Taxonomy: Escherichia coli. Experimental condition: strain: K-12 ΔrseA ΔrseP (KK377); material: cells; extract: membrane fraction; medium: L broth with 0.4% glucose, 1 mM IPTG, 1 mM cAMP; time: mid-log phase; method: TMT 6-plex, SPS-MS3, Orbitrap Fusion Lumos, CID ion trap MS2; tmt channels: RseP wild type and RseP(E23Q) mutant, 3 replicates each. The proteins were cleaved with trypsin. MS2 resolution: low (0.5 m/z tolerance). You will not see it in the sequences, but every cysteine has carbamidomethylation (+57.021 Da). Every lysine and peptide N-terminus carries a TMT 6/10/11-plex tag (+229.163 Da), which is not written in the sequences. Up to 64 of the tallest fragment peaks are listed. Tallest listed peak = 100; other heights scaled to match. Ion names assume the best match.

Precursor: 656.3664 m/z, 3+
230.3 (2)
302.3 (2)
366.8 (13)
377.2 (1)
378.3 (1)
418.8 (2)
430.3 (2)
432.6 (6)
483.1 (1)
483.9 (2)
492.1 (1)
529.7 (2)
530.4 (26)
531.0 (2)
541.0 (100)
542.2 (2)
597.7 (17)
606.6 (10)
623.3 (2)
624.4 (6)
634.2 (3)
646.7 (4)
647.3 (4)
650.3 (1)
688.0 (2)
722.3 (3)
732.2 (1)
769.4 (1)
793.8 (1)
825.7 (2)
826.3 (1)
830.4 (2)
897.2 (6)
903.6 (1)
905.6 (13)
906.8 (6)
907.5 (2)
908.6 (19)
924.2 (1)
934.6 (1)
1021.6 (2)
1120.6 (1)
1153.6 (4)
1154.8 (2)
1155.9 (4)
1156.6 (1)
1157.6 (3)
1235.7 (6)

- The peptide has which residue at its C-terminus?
  R, arginine.

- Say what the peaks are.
  302.3 (y(3)^2), 366.8 (y(4)^2), 430.3 (b(2)), 530.4 (y(7)^2), 623.3 (y(9)^2), 688.0 (y(10)^2), 722.3 (b(4)), 830.4 (y(5)-NH3), 897.2 (b(12)^2), 908.6 (b(6)), 1021.6 (b(7)), 1157.6 (y(8)-NH3), 1235.7 (b(9))

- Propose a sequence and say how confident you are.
    SLYEADLVDEAKR, 99%

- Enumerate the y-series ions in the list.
  y3, y4, y7, y9 and y10.

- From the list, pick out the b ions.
  b2, b4, b6, b7, b9 and b12.